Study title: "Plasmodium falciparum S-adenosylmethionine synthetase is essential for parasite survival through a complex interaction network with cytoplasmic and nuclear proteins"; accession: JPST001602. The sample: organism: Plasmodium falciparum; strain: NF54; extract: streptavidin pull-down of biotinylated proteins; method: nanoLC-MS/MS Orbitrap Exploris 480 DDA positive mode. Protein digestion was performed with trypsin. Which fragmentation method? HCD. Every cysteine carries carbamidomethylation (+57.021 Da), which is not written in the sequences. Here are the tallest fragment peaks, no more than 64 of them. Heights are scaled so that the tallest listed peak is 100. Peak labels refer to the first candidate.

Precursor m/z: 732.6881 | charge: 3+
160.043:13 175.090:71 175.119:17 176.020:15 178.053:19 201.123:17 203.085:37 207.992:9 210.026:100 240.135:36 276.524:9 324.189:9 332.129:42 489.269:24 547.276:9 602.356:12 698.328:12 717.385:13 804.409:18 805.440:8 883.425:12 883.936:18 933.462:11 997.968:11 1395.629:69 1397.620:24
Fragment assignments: 175.090: a2, 203.085: b2, 332.129: b3, 489.269: y5, 602.356: y6, 698.328: y13^2+, 717.385: y7, 804.409: y8, 883.425: y16^2+, 1395.629: y13
Proposed peptide: AMEVIEKPSEDYSDIGGLDK
Reliability: probable
Mods: none
Formula: C94H150N22O36S
Calculated monoisotopic mass: 2195.0304 Da
Precursor error: +5.5 ppm
Intensity explained: 49%
Bonds covered: 8 of 19
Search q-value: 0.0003
Neutral mass: 2195.042 Da